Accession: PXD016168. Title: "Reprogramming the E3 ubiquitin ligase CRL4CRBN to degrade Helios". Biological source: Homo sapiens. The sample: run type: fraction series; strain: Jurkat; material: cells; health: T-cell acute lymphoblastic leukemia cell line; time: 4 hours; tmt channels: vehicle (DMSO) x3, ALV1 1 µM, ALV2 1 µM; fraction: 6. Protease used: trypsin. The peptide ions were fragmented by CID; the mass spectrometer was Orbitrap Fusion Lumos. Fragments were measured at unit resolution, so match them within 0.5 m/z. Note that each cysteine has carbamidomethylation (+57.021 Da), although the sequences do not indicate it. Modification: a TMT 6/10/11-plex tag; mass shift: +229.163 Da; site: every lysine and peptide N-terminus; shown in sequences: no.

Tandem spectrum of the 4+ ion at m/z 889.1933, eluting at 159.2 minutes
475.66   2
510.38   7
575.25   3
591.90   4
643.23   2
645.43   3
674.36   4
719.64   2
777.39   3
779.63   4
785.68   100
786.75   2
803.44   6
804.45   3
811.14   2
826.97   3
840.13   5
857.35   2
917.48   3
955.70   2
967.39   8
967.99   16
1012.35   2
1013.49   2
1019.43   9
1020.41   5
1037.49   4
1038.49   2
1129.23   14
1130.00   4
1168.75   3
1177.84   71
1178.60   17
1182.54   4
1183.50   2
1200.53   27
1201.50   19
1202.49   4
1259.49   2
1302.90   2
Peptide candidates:
1. GCQVEFSYPPLIPGDGHDSHTLPEEWK: 0.90
PTMs: only the fixed ones | Elemental formula: C155[13C]8H239N37[15N]2O48S | Calculated monoisotopic mass: 3552.7390 Da | Share of listed intensity explained: 70% | Backbone bonds with an ion: 7 of 26 | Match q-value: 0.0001 | Source protein: Late secretory pathway protein AVL9 homolog (AVL9, Q8NBF6) | Position in protein: 29-55 | Species: Homo sapiens | Observed mass: 3552.744 Da | Residues the ladder does not order: G1-Q3, V4-F6, P10-I12, P13-L22, P23-K27
Peak identities:
y5: 917.48
y15++: 967.39
y18++: 1129.23
y19++: 1177.84
y19+++: 785.68
y21++: 1302.90
b3: 575.25
b7: 1037.49
b8: 1200.53
b7-H2O: 1019.43
b8-H2O: 1182.54
b7 M+1: 1038.49
b8 M+1: 1201.50